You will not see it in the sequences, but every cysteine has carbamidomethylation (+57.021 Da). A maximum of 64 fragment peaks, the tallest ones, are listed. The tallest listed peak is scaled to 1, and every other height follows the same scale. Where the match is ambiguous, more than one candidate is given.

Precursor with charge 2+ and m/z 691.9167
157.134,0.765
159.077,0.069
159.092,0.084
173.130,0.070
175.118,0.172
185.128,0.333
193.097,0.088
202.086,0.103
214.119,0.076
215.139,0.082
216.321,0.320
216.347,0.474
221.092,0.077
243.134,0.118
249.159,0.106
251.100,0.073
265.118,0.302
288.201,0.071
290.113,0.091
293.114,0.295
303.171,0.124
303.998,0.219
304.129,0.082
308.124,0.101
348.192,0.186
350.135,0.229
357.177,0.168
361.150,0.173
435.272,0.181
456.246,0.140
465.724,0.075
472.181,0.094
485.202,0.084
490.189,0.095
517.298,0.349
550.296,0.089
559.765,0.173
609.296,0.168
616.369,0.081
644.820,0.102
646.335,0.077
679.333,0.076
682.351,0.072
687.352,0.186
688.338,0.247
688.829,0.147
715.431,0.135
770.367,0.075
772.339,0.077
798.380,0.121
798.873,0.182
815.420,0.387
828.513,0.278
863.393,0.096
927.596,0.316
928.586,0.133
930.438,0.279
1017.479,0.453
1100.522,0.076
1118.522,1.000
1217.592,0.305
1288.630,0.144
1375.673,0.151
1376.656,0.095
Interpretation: LENVVLVVPATTK
ID confidence: 0.90
Modifications: none
Calculated mass: 1381.8181 Da
Bonds covered: 7 of 12
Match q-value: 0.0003
Organism: Danio rerio
Precursor neutral mass: 1381.819 Da
Identified fragments:
  215.139 a2
  243.134 b2
  357.177 b3
  456.246 b4
  517.298 y5
  616.369 y6
  715.431 y7
  828.513 y8
  927.596 y9

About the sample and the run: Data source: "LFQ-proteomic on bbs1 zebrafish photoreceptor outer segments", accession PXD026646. Species sampled: Danio rerio. The sample: material: photoreceptor outer segments (retina); genotype: bbs1 knockout; time: adult, 5 months; extract: sucrose gradient enriched outer segments. Proteins were cut into peptides with trypsin. Recorded with HCD fragmentation (instrument: Q Exactive HF).